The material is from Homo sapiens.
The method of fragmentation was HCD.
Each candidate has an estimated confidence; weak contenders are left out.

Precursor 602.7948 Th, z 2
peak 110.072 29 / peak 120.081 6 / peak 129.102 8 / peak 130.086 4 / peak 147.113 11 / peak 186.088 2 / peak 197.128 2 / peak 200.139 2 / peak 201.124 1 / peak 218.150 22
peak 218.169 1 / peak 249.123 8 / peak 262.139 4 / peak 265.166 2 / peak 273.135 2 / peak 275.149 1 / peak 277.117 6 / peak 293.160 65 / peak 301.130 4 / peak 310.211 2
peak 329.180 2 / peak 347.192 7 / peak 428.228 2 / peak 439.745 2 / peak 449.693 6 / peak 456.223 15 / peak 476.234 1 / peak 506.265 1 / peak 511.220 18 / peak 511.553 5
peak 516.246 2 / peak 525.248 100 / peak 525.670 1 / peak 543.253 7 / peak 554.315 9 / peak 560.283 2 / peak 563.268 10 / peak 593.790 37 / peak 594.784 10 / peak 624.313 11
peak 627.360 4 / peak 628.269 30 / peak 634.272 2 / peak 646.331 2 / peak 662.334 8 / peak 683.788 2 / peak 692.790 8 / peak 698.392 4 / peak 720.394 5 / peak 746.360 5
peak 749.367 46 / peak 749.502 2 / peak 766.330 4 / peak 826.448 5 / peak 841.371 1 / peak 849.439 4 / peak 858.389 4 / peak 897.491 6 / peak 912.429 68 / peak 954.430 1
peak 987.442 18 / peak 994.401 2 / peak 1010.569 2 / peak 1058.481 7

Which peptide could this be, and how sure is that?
{"(+42.01)-LHYSVSEEAK": "99%"}

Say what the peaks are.
y9++ = 525.248, y8 = 912.429, b2 = 293.160, y7 = 749.367, parent-H2O++ = 593.790, immonium H = 110.072, y2 = 218.150, b8 = 987.442, b3 = 456.223, y1 = 147.113, b5-H2O = 624.313, y5 = 563.268, y1-H2O = 129.102, y6 = 662.334, b9 = 1058.481, y3 = 347.192, b4 = 543.253, int(HY) = 301.130, y1-NH3 = 130.086, a3 = 428.228, y9-H2O++ = 516.246, y3-H2O = 329.180, a2 = 265.166, y5-H2O++ = 273.135, y2-H2O = 200.139, y2-NH3 = 201.124, b2-H2O = 275.149, y4 = 476.234

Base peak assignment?
At m/z 525.248 the ion is y9++, which denotes the last 9 residues (HYSVSEEAK), charge 2+.

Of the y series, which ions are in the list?
y1, y2, y3, y4, y5, y6, y7, y8 and y9.